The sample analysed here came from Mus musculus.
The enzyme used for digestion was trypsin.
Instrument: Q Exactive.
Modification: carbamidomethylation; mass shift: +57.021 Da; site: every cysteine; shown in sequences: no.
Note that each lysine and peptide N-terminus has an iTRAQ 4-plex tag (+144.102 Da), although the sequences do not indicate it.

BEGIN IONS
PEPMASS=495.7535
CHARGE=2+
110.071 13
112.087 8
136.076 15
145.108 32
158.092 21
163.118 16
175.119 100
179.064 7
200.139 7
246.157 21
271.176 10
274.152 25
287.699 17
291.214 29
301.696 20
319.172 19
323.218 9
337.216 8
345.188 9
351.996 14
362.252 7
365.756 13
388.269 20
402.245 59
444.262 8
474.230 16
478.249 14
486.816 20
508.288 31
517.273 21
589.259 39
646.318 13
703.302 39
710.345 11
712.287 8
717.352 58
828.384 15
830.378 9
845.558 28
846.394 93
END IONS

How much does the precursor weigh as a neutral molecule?
The expression (m/z − 1.00728) × 2 evaluates to 989.492 Da.

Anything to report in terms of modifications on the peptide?
No reportable modification.

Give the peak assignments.
  175.12 y1
  402.25 y3
  517.27 y4
  646.32 y5
  717.35 y6
  274.15 b1
  345.19 b2
  474.23 b3
  589.26 b4
  703.30 b5
  158.09 y1-NH3
  271.18 y2-NH3
  246.16 a1
  112.09 immonium R-NH3
  145.11 tag ion

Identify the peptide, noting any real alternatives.
EAEDNLR (fairly high, 85%) or EAEDNIR (very low, 15%)
The I/L forms fit the peaks equally well.

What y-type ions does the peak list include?
y1, y3, y4, y5 and y6.

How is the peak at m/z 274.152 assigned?
The ion b1 gives the peak at m/z 274.152; it corresponds to the first residue (E), charge 1+.